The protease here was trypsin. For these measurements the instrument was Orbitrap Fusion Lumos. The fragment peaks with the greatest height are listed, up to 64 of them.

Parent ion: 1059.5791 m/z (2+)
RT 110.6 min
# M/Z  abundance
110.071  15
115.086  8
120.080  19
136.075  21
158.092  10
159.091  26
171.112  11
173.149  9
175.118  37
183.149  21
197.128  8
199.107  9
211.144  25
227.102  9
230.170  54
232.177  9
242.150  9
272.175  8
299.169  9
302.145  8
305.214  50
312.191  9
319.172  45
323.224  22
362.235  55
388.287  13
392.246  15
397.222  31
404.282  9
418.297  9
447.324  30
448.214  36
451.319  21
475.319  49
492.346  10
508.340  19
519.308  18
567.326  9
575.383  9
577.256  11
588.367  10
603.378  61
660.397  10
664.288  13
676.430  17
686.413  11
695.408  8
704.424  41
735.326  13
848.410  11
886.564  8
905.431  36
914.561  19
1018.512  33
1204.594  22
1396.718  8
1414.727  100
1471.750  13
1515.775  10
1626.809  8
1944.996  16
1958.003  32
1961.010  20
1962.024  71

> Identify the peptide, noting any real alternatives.
(tmtpro)-GLQTPLWIGLASEEGSR
Certainty: 99%

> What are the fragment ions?
* 158.092 = y1-NH3+
* 159.091 = immonium W
* 171.112 = internal IG
* 175.118 = y1+
* 183.149 = internal PL-CO
* 199.107 = internal TP
* 211.144 = internal PL
* 242.150 = internal LQ
* 302.145 = y3-NH3+
* 305.214 = intact tag
* 312.191 = internal TPL
* 319.172 = y3+
* 362.235 = b1+
* 397.222 = internal PLW
* 447.324 = a2+
* 448.214 = y4+
* 475.319 = b2+
* 567.326 = internal PLWIG
* 575.383 = a3+
* 577.256 = y5+
* 603.378 = b3+
* 664.288 = y6+
* 676.430 = a4+
* 686.413 = b4-H2O+
* 704.424 = b4+
* 735.326 = y7+
* 848.410 = y8+
* 886.564 = a6+
* 905.431 = y9+
* 914.561 = b6+
* 1018.512 = y10+
* 1204.594 = y11+
* 1396.718 = y13-H2O+
* 1414.727 = y13+
* 1515.775 = y14+
* 1626.809 = y15-NH3+

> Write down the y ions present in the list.
y1, y3, y4, y5, y6, y7, y8, y9, y10, y11, y13 and y14.

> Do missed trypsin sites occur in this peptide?
Zero.